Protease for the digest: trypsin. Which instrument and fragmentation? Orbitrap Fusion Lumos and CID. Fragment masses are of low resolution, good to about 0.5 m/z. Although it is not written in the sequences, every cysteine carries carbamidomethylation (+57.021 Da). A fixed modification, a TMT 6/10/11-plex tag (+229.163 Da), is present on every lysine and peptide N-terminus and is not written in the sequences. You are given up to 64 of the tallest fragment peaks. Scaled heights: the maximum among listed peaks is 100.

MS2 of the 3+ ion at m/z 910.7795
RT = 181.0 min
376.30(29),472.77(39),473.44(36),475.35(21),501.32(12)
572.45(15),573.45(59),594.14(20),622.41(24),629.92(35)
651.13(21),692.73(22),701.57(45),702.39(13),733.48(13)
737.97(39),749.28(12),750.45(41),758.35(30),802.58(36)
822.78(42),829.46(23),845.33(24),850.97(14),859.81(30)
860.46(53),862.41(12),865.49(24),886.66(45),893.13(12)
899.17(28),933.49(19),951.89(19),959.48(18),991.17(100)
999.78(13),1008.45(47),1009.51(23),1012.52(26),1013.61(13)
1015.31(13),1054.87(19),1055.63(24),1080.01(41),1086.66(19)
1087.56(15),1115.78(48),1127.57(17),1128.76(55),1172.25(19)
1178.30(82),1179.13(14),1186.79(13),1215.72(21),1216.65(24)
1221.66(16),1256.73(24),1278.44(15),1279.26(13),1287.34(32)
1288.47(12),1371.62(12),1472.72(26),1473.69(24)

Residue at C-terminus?
Lysine (K)

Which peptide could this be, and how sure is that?
ADEGGSVYHLTDEDFDQFVK (confident)

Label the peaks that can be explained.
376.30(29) [y1],472.77(39) [unassigned],473.44(36) [unassigned],475.35(21) [y2],501.32(12) [unassigned]
572.45(15) [unassigned],573.45(59) [b9++],594.14(20) [unassigned],622.41(24) [y3],629.92(35) [b10++]
651.13(21) [unassigned],692.73(22) [unassigned],701.57(45) [unassigned],702.39(13) [unassigned],733.48(13) [y4-NH3]
737.97(39) [b12++],749.28(12) [unassigned],750.45(41) [y4],758.35(30) [unassigned],802.58(36) [b13++]
822.78(42) [unassigned],829.46(23) [unassigned],845.33(24) [b7],850.97(14) [b14-H2O++],859.81(30) [b14++]
860.46(53) [unassigned],862.41(12) [y12++],865.49(24) [y5],886.66(45) [unassigned],893.13(12) [unassigned]
899.17(28) [unassigned],933.49(19) [b15++],951.89(19) [unassigned],959.48(18) [unassigned],991.17(100) [b16++]
999.78(13) [unassigned],1008.45(47) [b8],1009.51(23) [b8 isotope],1012.52(26) [y6],1013.61(13) [y6 isotope]
1015.31(13) [unassigned],1054.87(19) [b17++],1055.63(24) [unassigned],1080.01(41) [unassigned],1086.66(19) [unassigned]
1087.56(15) [unassigned],1115.78(48) [unassigned],1127.57(17) [y7],1128.76(55) [b18++],1172.25(19) [unassigned]
1178.30(82) [b19++],1179.13(14) [unassigned],1186.79(13) [unassigned],1215.72(21) [y19++],1216.65(24) [unassigned]
1221.66(16) [unassigned],1256.73(24) [y8],1278.44(15) [unassigned],1279.26(13) [unassigned],1287.34(32) [unassigned]
1288.47(12) [unassigned],1371.62(12) [y9],1472.72(26) [y10],1473.69(24) [y10 isotope]

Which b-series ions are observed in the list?
b7, b8, b9, b10, b12, b13, b14, b15, b16, b17, b18 and b19.

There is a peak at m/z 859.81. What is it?
The signal at m/z 859.81 is annotated b14++: the first 14 residues (ADEGGSVYHLTDED), charge 2+.

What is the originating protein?
Protein disulfide-isomerase A5 (Pdia5, Q5I0H9), residues 270 to 289.

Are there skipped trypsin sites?
No missed cleavages.